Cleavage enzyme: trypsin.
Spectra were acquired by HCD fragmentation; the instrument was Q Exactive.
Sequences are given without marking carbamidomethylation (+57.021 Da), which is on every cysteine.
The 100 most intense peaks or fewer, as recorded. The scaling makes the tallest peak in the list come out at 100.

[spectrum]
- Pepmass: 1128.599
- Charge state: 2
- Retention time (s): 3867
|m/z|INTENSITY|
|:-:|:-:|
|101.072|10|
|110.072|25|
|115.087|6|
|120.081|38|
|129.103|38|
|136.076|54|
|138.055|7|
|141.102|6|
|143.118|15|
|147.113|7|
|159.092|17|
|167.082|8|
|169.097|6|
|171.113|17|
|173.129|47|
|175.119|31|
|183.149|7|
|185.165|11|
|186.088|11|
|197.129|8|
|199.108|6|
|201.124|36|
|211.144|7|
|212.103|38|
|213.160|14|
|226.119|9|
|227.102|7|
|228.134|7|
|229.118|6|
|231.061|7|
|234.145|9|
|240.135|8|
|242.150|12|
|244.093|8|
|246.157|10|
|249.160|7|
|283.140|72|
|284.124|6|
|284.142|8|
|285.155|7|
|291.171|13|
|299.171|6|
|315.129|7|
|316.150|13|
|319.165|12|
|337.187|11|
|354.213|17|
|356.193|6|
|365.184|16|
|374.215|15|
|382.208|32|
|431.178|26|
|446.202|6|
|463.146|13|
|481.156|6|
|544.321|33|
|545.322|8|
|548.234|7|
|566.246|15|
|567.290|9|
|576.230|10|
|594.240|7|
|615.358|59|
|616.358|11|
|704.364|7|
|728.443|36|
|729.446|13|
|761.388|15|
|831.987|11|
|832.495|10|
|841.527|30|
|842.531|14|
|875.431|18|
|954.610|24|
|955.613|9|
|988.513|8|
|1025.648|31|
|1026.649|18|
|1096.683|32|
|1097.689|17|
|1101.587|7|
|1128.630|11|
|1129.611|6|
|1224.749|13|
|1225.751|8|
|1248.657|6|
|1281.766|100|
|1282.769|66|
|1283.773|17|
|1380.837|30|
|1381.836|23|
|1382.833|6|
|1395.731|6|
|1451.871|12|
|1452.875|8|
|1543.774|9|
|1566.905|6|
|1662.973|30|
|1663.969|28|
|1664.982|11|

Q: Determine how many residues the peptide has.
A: Its length is 22 residues.

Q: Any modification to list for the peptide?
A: No, there is none to report.

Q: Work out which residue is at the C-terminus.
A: Arginine [R].

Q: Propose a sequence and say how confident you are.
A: SIDDYPNAVGQAALLIAGLQAR
Assignment confidence: very high
Other candidates: none in contention

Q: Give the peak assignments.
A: 101.07 immonium Q; 136.08 immonium Y; 143.12 internal-AV-CO; 171.11 internal-AV; 173.13 a(2); 175.12 y(1); 186.09 internal-NA; 201.12 b(2); 212.10 internal-PN; 228.13 internal-AVG; 229.12 internal-ID; 231.06 internal-DD; 242.15 internal-LQ; 246.16 y(2); 283.14 internal-PNA; 284.14 internal-PNA 13C; 285.16 internal-NAV; 299.17 internal-GLQ; 316.15 b(3); 356.19 internal-AVGQ; 374.22 y(3); 382.21 internal-PNAV; 431.18 b(4); 446.20 internal-YPNA; 544.32 y(5); 545.32 y(5) 13C; 566.25 a(5); 567.29 internal-PNAVGQ; 576.23 b(5)-H2O; 594.24 b(5); 615.36 y(6); 616.36 y(6) 13C; 728.44 y(7); 729.45 y(7) 13C; 831.99 y(17) 2+; 832.50 y(17) 2+ 13C; 841.53 y(8); 842.53 y(8) 13C; 954.61 y(9); 955.61 y(9) 13C; 1025.65 y(10); 1026.65 y(10) 13C; 1096.68 y(11); 1097.69 y(11) 13C; 1224.75 y(12); 1225.75 y(12) 13C; 1281.77 y(13); 1282.77 y(13) 13C; 1283.77 y(13) 13C2; 1380.84 y(14); 1381.84 y(14) 13C; 1382.83 y(14) 13C2; 1451.87 y(15); 1452.88 y(15) 13C; 1662.97 y(17); 1663.97 y(17) 13C; 1664.98 y(17) 13C2

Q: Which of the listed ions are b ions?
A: b2, b3, b4 and b5.